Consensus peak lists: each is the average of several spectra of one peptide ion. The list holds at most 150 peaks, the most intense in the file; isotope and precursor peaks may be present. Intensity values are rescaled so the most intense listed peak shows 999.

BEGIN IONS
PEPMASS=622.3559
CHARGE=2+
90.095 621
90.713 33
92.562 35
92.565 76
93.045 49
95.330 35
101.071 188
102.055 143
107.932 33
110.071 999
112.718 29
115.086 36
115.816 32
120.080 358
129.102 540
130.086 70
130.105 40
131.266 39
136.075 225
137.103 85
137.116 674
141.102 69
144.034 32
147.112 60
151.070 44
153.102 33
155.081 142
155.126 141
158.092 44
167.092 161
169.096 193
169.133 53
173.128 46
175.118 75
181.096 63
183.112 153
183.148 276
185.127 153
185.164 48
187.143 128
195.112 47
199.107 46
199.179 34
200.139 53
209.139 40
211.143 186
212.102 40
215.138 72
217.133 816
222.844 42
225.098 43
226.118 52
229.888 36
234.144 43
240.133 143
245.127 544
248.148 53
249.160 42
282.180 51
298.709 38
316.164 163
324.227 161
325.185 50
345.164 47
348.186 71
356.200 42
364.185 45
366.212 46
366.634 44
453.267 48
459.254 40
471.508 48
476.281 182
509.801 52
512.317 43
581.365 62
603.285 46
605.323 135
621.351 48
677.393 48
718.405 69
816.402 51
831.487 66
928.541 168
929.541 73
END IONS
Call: PFAPLLEKNSK (firm, 99%)
Chemical formula: C58H94N14O16; Calculated monoisotopic mass: 1242.6972 Da; Backbone bonds with an ion: 9 of 10; Stretches of unproven order: P1-F2
Identified fragments: 147.112 y1 | 234.144 y2 | 348.186 y3 | 476.281 y4 | 605.323 y5 | 718.405 y6 | 831.487 y7 | 928.541 y8 | 245.127 b2 | 316.164 b3 | 129.102 y1-H2O | 130.086 y1-NH3 | 459.254 y4-NH3 | 217.133 a2 | 282.180 internal APL | 324.227 internal PLL | 453.267 internal PLLE | 581.365 internal PLLEK | 102.055 imm E | 120.080 imm F | 130.105 y1-H2O iso1 | 929.541 y8 iso1

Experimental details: The sample under study is from Escherichia coli. The spectra were recorded with HCD fragmentation.